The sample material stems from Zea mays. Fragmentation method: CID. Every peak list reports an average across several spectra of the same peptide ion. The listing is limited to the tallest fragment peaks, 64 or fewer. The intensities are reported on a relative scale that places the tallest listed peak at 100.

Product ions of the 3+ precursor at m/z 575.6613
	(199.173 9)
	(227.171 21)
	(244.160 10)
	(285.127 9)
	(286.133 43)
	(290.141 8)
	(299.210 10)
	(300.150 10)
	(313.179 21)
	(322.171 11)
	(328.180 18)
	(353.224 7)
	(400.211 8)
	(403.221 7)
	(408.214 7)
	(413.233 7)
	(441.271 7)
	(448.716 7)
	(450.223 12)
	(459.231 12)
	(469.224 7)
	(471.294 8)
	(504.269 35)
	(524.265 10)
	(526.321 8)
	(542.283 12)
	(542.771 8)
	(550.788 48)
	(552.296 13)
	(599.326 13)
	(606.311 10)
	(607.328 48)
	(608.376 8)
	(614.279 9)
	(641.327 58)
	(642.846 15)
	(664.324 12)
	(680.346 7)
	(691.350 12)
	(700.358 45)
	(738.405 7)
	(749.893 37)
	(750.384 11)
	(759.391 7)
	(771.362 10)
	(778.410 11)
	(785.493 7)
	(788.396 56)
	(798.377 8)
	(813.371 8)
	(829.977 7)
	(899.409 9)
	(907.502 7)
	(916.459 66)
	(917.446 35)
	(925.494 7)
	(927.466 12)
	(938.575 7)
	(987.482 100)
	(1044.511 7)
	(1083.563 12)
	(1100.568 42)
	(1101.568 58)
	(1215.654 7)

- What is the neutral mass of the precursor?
  It comes to 1723.962 Da, via (m/z − 1.00728) × 3.

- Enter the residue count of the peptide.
  The peptide has 15 residues.

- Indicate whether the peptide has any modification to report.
  None.

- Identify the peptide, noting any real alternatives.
  LLVDAIIAQFHTIDR [99%]

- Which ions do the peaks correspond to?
  y(2): 290.141
y(3): 403.221
y(4): 504.269
y(5): 641.327
y(6): 788.396
y(7): 916.459
y(8): 987.482
y(9): 1100.568
y(9)^2: 550.788
y(10)^2: 607.328
y(11)^2: 642.846
y(12)^2: 700.358
y(13)^2: 749.893
b(2): 227.171
y(6)-17: 771.362
y(12)-18^2: 691.350
int FH: 285.127
int VDA: 286.133
int DAI: 300.150
int IAQ: 313.179
int LVD: 328.180
int DAII: 413.233
y(13)^2 13C: 750.384

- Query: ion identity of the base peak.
  It is y(8) at m/z 987.482: the last 8 residues (AQFHTIDR), charge 1+.

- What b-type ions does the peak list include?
  b2.

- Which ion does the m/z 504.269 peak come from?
  Identity of m/z 504.269: y(4) - the last 4 residues (TIDR), charge 1+.